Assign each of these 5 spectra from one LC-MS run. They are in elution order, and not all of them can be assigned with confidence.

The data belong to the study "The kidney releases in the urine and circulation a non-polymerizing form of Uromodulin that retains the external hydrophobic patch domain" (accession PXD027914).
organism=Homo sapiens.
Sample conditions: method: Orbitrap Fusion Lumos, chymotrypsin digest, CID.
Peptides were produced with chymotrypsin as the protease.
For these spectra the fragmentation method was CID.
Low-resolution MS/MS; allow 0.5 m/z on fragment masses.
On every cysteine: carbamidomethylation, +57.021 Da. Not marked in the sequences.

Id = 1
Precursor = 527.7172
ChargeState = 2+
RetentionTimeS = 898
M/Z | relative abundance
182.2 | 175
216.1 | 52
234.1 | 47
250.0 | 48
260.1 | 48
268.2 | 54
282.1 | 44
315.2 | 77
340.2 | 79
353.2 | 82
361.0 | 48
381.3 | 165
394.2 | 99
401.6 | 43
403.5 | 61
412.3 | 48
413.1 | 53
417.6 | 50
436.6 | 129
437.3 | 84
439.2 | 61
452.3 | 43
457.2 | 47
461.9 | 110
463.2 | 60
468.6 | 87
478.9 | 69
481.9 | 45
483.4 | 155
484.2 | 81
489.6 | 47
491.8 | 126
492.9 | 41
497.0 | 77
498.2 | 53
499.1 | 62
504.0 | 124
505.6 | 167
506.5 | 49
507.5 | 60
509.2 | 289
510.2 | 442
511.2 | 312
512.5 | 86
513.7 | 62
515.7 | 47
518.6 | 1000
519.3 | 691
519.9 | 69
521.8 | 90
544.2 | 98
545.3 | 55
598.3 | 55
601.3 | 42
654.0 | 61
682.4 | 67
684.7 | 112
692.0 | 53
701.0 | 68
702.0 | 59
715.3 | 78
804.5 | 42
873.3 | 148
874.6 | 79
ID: MNPNSGNTGY
Conf.: 0.85
Alternatives: none found
Assigned peaks:
ion	m/z
y1	182.2
a3	315.2
y3	340.2
y4-NH3	437.3
b4-H2O	439.2
b4	457.2
y5	511.2
p-H2O(2+)	518.6
b5	544.2
y6	598.3
b6	601.3
b7	715.3
b9	873.3

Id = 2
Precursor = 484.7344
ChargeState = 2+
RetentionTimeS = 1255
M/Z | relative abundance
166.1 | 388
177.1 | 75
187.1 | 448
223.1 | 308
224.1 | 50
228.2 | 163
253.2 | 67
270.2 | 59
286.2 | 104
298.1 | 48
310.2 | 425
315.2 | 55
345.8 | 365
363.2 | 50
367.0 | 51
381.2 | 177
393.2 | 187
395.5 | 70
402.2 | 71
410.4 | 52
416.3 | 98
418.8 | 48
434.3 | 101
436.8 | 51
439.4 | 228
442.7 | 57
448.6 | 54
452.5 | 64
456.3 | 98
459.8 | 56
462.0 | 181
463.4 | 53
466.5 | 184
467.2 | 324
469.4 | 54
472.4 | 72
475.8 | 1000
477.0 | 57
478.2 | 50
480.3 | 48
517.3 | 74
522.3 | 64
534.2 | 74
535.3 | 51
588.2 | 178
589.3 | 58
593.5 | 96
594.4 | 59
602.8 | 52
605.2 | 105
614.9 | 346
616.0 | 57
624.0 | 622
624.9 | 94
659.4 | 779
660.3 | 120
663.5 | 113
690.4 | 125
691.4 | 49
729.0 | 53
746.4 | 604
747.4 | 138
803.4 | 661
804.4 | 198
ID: no reliable match

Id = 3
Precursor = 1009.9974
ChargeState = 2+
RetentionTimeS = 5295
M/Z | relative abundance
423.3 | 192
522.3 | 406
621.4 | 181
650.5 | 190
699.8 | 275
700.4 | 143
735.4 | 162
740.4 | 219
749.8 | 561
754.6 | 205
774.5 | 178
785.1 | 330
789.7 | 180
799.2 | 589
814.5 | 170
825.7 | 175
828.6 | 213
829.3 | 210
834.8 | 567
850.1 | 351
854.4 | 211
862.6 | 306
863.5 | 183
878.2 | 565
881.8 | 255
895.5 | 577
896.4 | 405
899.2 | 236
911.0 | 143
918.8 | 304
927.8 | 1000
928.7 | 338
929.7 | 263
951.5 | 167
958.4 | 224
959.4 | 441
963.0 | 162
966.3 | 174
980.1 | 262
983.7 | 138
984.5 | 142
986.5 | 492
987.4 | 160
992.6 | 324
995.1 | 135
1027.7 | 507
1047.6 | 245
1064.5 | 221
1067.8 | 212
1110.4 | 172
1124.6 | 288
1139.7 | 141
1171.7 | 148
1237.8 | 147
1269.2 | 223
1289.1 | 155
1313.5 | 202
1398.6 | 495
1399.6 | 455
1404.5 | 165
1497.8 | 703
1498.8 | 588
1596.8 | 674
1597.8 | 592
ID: no peptide assigned

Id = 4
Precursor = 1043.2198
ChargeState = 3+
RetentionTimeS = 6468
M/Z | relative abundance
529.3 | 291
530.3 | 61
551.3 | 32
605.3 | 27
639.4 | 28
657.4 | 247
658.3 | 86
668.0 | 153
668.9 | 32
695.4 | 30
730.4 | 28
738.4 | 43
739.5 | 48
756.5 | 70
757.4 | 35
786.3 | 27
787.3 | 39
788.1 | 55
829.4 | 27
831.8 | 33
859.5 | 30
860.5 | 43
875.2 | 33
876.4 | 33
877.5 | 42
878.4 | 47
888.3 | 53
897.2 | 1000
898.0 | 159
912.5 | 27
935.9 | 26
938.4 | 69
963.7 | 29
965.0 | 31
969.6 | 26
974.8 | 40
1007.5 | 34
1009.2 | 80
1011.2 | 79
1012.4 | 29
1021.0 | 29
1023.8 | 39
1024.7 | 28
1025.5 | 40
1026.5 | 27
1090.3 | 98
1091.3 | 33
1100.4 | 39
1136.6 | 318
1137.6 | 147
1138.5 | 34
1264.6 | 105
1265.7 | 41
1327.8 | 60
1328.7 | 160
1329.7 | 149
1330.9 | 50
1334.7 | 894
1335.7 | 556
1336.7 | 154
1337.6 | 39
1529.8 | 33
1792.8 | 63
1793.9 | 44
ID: SQKQRLKPIQKMEGM(ox)TNGVAVGQQPSTGL
Conf.: 0.50
Alternatives: SQKQRLKPIQKM(ox)EGMTNGVAVGQQPSTGL, 0.30
Too few site-determining ions to place the modification firmly.
Assigned peaks, taking the likeliest candidate:
ion	m/z
y7	730.4
y8	787.3
y18(2+)	897.2
b24(2+)	1327.8
y14 or y25(2+)	1328.7
y18	1792.8
y18+i	1793.9

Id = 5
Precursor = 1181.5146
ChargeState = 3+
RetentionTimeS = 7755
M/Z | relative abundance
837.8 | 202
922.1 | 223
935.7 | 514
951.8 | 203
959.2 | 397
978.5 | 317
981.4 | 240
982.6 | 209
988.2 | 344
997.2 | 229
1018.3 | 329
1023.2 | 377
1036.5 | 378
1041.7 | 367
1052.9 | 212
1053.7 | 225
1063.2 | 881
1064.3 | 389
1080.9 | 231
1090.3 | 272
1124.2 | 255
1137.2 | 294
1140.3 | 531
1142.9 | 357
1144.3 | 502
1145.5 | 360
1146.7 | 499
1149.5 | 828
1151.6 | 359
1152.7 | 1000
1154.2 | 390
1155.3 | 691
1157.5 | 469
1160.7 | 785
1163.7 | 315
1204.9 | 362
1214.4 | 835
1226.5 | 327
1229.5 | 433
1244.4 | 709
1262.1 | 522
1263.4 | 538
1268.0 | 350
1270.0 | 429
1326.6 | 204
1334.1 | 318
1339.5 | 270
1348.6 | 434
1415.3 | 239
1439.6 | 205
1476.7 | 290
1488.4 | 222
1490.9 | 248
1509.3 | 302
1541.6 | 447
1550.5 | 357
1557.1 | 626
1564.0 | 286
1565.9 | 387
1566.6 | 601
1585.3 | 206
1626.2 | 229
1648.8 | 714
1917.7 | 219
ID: unidentified